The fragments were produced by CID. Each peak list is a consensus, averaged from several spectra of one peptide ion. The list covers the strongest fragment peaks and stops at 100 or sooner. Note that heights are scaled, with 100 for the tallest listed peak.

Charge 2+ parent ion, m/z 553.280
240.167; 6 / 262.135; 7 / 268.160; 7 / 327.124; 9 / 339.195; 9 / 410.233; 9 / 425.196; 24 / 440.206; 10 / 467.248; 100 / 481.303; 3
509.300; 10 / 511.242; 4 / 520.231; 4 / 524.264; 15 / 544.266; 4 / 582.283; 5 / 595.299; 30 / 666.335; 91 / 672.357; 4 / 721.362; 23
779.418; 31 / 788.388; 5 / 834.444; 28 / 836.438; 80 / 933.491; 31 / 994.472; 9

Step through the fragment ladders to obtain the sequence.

The precursor's neutral mass is 1104.545 Da, given m/z 553.280 and charge 2+.

y series, reading in from the C-terminus, initial value water plus a proton (19.018):
y2 262.135: +243.117 = a gap that could be D + K, or G + W, or R + S
y3 425.196: +163.061 = Y
y4 524.264: +99.068 = V
y5 595.299: +71.035 = A
y6 666.335: +71.036 = A
y7 779.418: +113.083 = L/I
y8 836.438: +57.020 = G
y9 933.491: +97.053 = P
MH+ minus the last y ion: 172.06 = a gap that could be D + G

Stepping through the b ions from the N-terminus, beginning from a proton (1.007):
b? 327.124: +326.117 = maybe Y + Y
b? 440.206: +113.082 = L/I
b? 511.242: +71.036 = A
b? 582.283: +71.041 = A

These singly charged ions give only part of the sequence: <gap 172.06>PGLAAVY<gap 243.117>. Each L may be isoleucine.

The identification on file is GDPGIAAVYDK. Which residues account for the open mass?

Gap 172.06 -> GD (172.048)
Gap 243.117 -> DK (243.122)
Its calculated mass is 1104.545 Da, and the precursor gives 1104.545.

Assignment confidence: 99%
Peak annotations: 467.248 is y9++ | 666.335 is y6+ | 836.438 is y8+ | 933.491 is y9+ | 779.418 is y7+ | 595.299 is y5+ | 425.196 is y3+ | 524.264 is y4+ | 509.300 is internal-PGIAAV | 440.206 is b5+ | 327.124 is b4+ | 410.233 is internal-PGIAA | 339.195 is internal-PGIA | 268.160 is internal-PGI | 262.135 is y2+ | 582.283 is b7+ | 511.242 is b6+ | 544.266 is precursor-H2O++